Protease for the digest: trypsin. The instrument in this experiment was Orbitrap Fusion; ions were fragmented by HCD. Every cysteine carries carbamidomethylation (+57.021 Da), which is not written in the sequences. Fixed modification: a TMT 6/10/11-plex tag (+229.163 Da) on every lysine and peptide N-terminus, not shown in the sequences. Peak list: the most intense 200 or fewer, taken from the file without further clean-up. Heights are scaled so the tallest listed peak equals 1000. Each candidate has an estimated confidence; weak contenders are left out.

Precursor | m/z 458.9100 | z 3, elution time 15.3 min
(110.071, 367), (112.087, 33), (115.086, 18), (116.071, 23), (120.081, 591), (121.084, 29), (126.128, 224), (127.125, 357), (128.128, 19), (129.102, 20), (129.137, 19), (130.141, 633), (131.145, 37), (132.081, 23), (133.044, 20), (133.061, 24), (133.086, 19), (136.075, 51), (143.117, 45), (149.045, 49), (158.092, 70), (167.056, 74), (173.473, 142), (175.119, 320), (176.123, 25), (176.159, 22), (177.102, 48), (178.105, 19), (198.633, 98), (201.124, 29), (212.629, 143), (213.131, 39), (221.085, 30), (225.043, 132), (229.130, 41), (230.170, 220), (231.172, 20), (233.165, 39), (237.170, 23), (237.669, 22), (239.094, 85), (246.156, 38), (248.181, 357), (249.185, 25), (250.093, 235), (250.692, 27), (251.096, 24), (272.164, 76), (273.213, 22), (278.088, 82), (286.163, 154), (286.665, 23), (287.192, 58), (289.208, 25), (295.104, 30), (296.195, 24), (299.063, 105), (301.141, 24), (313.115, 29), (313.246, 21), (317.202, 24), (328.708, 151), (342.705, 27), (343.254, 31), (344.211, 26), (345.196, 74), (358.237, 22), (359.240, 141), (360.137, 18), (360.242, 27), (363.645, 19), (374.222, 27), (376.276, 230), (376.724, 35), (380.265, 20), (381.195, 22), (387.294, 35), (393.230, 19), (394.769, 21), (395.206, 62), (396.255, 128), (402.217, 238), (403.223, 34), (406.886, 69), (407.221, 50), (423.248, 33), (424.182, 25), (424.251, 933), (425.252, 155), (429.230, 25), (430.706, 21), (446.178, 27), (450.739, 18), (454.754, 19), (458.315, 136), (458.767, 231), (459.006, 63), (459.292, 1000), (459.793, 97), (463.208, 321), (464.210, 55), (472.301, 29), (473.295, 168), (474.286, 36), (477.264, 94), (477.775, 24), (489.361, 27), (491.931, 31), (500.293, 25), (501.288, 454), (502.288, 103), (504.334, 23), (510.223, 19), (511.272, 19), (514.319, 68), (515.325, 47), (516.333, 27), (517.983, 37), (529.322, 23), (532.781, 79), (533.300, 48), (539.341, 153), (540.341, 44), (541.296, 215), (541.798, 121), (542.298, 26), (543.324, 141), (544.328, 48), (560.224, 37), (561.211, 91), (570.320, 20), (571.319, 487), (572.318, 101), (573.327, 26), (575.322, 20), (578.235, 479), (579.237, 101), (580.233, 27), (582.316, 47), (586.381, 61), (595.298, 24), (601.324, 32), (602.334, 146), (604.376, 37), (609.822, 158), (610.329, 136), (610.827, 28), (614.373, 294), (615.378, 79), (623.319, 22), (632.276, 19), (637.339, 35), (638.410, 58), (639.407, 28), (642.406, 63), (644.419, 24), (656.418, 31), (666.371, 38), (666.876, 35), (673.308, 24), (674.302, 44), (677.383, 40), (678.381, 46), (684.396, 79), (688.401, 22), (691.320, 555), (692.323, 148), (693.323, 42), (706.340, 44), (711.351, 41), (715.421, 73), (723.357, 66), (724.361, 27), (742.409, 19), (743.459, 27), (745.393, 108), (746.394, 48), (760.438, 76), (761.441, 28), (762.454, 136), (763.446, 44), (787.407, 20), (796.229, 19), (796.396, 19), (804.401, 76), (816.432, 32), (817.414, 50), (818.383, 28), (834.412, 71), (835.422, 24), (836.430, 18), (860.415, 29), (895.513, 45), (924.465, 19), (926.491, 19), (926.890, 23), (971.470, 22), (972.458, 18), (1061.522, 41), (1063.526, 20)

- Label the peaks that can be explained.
  175.12 -> y1+ | 246.16 -> y2+ | 463.21 -> y4+ | 578.24 -> y5+ | 691.32 -> y6+ | 804.40 -> y7+ | 287.19 -> b1+ | 424.25 -> b2+ | 212.63 -> b2++ | 571.32 -> b3+ | 286.16 -> b3++ | 684.40 -> b4+ | 342.71 -> b4++ | 158.09 -> y1-NH3+ | 229.13 -> y2-NH3+ | 446.18 -> y4-NH3+ | 561.21 -> y5-NH3+ | 396.26 -> a2+ | 543.32 -> a3+ | 110.07 -> immonium H | 112.09 -> immonium R-NH3 | 120.08 -> immonium F | 133.04 -> immonium C(cam) | 230.17 -> whole tag | 126.13 -> tag reporter | 127.13 -> tag reporter | 128.13 -> tag reporter | 129.14 -> tag reporter | 130.14 -> tag reporter | 131.15 -> tag reporter | 121.08 -> immonium F isotope | 176.12 -> y1+ isotope | 213.13 -> b2++ isotope | 231.17 -> whole tag isotope | 286.67 -> b3++ isotope | 425.25 -> b2+ isotope | 464.21 -> y4+ isotope | 544.33 -> a3+ isotope | 572.32 -> b3+ isotope | 579.24 -> y5+ isotope | 692.32 -> y6+ isotope | 693.32 -> y6+ 2nd isotope

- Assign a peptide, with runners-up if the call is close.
  GHFILN(deam)GCAR
Confidence: almost certain
Not ruled out: none found

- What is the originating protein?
  DNA-directed RNA polymerase subunit beta N-terminal section (rpoB1, Q8HTL6), residues 223 to 232.

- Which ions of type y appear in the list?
  y1, y2, y4, y5, y6 and y7.